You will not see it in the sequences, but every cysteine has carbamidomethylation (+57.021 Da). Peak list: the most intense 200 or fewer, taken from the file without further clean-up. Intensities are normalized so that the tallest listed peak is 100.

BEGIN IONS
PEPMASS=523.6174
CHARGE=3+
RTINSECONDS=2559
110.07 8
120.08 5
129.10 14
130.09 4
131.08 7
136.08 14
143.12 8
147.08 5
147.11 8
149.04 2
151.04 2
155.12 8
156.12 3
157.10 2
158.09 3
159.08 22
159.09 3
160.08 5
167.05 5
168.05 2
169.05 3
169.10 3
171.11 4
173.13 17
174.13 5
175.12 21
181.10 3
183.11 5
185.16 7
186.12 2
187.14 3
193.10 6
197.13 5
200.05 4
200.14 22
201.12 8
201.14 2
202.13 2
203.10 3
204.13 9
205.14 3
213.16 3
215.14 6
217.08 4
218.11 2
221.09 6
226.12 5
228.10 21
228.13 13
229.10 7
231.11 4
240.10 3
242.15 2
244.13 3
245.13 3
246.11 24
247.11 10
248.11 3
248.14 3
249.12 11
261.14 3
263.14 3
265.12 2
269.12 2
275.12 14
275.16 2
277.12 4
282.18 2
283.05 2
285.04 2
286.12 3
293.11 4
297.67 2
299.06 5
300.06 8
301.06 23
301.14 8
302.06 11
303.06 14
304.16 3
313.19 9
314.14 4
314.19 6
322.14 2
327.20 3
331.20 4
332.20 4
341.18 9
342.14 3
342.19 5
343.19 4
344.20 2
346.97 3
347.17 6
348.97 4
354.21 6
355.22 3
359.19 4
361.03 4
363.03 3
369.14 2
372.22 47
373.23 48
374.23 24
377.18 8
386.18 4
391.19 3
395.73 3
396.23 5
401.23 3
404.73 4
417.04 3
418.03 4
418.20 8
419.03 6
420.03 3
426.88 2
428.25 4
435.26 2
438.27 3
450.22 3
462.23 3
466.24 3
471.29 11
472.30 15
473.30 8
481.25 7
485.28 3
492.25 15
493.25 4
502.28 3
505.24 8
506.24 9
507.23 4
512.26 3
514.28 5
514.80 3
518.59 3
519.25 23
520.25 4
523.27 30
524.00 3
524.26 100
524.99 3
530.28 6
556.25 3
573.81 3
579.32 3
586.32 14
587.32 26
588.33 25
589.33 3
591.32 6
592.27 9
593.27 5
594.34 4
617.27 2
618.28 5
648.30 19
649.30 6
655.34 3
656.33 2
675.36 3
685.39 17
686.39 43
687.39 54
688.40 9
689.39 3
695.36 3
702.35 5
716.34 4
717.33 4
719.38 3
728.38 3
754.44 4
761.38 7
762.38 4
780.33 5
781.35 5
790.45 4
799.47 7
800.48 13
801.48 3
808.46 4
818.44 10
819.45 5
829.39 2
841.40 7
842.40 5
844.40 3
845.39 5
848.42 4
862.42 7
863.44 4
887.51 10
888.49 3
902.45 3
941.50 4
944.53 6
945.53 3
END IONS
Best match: KTNHLLTLEGASER
Est. probability: 0.90
Chemical formula: C66H113N21O23; Calculated mass: 1567.8318 Da; Error: -0.9 ppm; Matched intensity: 10%; Bond coverage: 10 of 13; Source protein: NAD(P)-binding Rossmann-fold superfamily protein (At1g66800, F4HQ07); Location: 44-57; Species: Arabidopsis thaliana; Neutral mass: 1567.830 Da
Assignments: imm(H) = 110.07 | y1-NH3 = 158.09 | y1 = 175.12 | b5^2 = 297.67 | y2 = 304.16 | b6^2 = 354.21 | y3 = 391.19 | b7-H2O^2 = 395.73 | b7-NH3^2 = 396.23 | b7^2 = 404.73 | y4 = 462.23 | b4 = 481.25 | y5 = 519.25 | b5 = 594.34 | y6 = 648.30 | y6 M+1 = 649.30 | y7 = 761.38 | y7 M+1 = 762.38 | b7-H2O = 790.45 | b7 = 808.46 | y8-H2O = 844.40 | y8-NH3 = 845.39 | y8 = 862.42
Likely also present: TGSIVDVPAGK/2 at m/z 522.29, with y1 = 147.11 | b2 = 159.08 | y2 = 204.13 | b3 = 246.11 | b4 = 359.19 | y4 = 372.22 | y5 = 471.29 | y6 = 586.32 | y7 = 685.39

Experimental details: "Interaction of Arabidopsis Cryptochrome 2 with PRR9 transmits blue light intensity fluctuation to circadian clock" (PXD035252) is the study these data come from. Derived from Arabidopsis thaliana. Conditions of this sample: genotype: PRR9:PRR9-GFP transgenic; material: seedlings; treatment: blue light 40 µmol m-2 s-1; time: 5 h blue light from ZT0 (ZT5); medium: MS medium with 3% sucrose; extract: GFP-Trap immunoprecipitation of PRR9-GFP, on-bead trypsin digest. Digestion: trypsin. MS instrument: Orbitrap Fusion Lumos | fragmentation: HCD.